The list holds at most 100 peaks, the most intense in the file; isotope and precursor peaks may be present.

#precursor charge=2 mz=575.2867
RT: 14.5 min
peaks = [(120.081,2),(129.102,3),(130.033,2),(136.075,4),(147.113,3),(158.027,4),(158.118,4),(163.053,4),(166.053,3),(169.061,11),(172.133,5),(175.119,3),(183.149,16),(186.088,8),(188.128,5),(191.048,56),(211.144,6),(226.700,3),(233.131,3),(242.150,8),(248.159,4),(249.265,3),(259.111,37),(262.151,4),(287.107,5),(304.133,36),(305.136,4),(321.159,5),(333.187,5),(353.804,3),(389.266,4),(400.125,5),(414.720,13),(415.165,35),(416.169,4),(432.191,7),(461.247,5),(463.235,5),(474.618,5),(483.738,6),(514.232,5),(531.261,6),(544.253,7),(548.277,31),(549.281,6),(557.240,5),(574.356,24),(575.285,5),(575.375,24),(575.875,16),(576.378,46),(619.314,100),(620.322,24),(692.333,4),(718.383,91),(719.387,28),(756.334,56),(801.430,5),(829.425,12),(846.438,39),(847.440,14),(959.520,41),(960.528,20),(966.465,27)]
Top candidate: [+43.0058]-M[+15.9949]LQVASQASR - 0.99
Calculated monoisotopic mass: 1148.5608 Da
Intensity explained: 61%
Source protein: WW domain-binding protein 2 (WBP2, Q969T9)
Precursor neutral mass: 1148.559 Da
Order not fixed by the main ion series: none
Marked peaks: 175.119 (y1); 262.151 (y2); 333.187 (y3); 461.247 (y4); 548.277 (y5); 619.314 (y6); 718.383 (y7); 846.438 (y8); 959.520 (y9); 191.048 (b1); 304.133 (b2); 432.191 (b3); 531.261 (b4); 829.425 (y8-NH3); 414.720 (y8-H2O^2+); 415.165 (b3-NH3); 514.232 (b4-NH3); 163.053 (a1); 575.285 (precursor^2+); 242.150 (internal LQ); 305.136 (b2 M+1); 416.169 (b3-NH3 M+1); 549.281 (y5 M+1); 620.322 (y6 M+1); 719.387 (y7 M+1); 847.440 (y8 M+1); 960.528 (y9 M+1)

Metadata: Sample species: Homo sapiens. Sample conditions: run type: fraction series; strain: HEK293; material: cells; fraction: 08. Proteolytic enzyme: trypsin. The fragments were produced by HCD.